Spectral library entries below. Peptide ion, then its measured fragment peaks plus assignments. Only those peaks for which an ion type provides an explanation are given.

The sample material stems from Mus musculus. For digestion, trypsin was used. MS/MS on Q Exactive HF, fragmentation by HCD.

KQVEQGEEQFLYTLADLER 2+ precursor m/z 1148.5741
120.0804	12	F immonium
136.0744	16	Y immonium
175.1181	28	y1
240.1331	7	b2-17
356.2287	3	b3
357.1767	4	int QVE
417.2430	10	y3
552.2758	27	int QFLY
603.3132	3	y5
817.4452	4	y7
980.4806	10	y8
1093.5891	7	y9
1223.6213	100	y10-17
1240.6449	8	y10
1368.7133	4	y11
1497.7397	3	y12
1683.8007	10	y14
1940.9089	9	y16
2039.9744	4	y17
Match confidence: near certain

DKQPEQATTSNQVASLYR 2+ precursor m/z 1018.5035
175.1186	46	y1
226.1183	28	b2-18
227.1016	11	b2-17
244.1282	42	b2
354.1771	33	b3-18
355.1600	25	b3-17
372.1861	59	b3
426.1951	9	int PEQA
538.2974	15	y4
609.3386	20	y5
708.4089	5	y6
824.4094	9	y15-17^2
832.9058	19	y15^2
836.4572	5	y7
887.9312	18	y16-18^2
1009.9865	14	precursor-17^2
1037.5432	18	y9
1138.5787	25	y10
1239.6285	42	y11
1310.6700	35	y12
1438.7225	18	y13
1567.7609	9	y14
1647.8110	5	y15-17
1664.8223	100	y15
Match confidence: near certain